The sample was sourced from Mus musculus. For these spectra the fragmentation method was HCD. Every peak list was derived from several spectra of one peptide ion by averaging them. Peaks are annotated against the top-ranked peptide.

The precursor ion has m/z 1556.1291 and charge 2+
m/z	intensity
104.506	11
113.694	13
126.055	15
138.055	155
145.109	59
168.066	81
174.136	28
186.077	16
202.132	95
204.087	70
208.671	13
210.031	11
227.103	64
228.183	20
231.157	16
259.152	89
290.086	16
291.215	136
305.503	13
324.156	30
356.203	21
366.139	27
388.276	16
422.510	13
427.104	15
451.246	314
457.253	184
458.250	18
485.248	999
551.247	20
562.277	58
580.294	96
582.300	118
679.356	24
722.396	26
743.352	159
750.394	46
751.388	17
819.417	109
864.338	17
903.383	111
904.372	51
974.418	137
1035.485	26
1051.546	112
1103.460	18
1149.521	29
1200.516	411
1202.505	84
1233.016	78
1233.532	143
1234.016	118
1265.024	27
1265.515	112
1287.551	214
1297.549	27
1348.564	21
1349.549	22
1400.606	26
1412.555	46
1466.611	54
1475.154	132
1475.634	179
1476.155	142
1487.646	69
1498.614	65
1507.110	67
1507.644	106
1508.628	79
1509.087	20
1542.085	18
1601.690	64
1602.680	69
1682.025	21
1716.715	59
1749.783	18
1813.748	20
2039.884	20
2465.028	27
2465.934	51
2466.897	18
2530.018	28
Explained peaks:
y1: 291.22
y2: 451.25
y3: 580.29
y4: 743.35
y5: 903.38
y6: 974.42
y7: 1103.46
y8: 1200.52
y9: 1287.55
y11: 1487.65
y12: 1601.69
y13: 1716.72
b1: 202.13
b2: 259.15
b3: 356.20
b4: 485.25
b5: 582.30
b6: 679.36
b7: 750.39
y3-H2O: 562.28
y20-CH4SO: 2465.93
y21-H3PO4 2+: 1265.02
b8-H3PO4: 819.42
b10-H3PO4: 1035.49
b12-H3PO4: 1297.55
b13-H3PO4: 1412.56
b17-H3PO4: 1813.75
b19-H3PO4: 2039.88
a1: 174.14
a2: 231.16
a4: 457.25
a7: 722.40
PE internal: 227.10
EC(cam) internal: 290.09
PEP internal: 324.16
whole tag: 145.11
a4 isotope: 458.25
b7 isotope: 751.39
y5 isotope: 904.37
y12 isotope: 1602.68
y20-CH4SO isotope: 2466.90
Matches:
#1 (itraq4)-GGPEPPAS(ph)SEM(ox)DDNSLSPEAC(cam)YEC(cam)K(itraq4), probability 0.70
#2 (itraq4)-GGPEPPASS(ph)EM(ox)DDNSLSPEAC(cam)YEC(cam)K(itraq4), probability 0.30
The doubt is over which residue is modified.
From protein: Fibrillin-1 (Fbn1, Q61554)
Taxon: Mus musculus